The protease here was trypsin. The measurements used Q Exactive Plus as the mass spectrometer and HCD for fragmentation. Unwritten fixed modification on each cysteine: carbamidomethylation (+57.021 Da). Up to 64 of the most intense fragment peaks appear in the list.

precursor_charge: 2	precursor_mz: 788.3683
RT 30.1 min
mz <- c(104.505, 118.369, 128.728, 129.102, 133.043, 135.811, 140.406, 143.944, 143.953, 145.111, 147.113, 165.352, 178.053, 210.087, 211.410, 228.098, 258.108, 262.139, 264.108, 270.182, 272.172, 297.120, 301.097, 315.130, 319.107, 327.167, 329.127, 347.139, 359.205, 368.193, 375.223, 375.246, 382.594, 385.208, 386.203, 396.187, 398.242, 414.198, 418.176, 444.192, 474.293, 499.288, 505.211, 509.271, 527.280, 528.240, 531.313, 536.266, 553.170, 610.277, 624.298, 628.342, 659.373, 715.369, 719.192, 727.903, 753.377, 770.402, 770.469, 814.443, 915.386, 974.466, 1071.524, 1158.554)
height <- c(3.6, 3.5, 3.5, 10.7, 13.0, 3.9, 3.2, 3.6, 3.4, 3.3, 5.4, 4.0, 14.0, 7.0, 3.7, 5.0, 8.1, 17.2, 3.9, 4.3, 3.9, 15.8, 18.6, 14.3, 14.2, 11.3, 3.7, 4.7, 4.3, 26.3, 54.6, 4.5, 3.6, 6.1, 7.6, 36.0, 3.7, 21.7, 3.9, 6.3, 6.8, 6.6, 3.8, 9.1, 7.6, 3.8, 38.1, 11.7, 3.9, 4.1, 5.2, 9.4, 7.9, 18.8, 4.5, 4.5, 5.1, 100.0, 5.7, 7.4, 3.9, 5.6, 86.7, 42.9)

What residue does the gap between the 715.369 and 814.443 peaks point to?
They sit 99.074 apart, and that matches valine (V) (residue mass 99.068).

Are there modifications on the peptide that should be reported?
No reportable modification.

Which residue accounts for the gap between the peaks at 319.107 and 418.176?
Spacing 99.069 -> valine (V), residue mass 99.068.

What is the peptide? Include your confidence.
#1 ASCVSPCVSPTASPR (confidence 0.99)

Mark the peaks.
1071.52 [y10], 1158.55 [y11], 715.37 [y7], 301.10 [b3-H2O], 319.11 [b3], 133.04 [imm C(cam)], 536.27 [y10++], 628.34 [y6], 814.44 [y8], 444.19 [CVSP internal], 385.21 [VSPT internal], 974.47 [y9], 347.14 [SCV internal], 359.21 [y3], 418.18 [b4], 272.17 [y2], 505.21 [b5], 329.13 [SCV-H2O internal]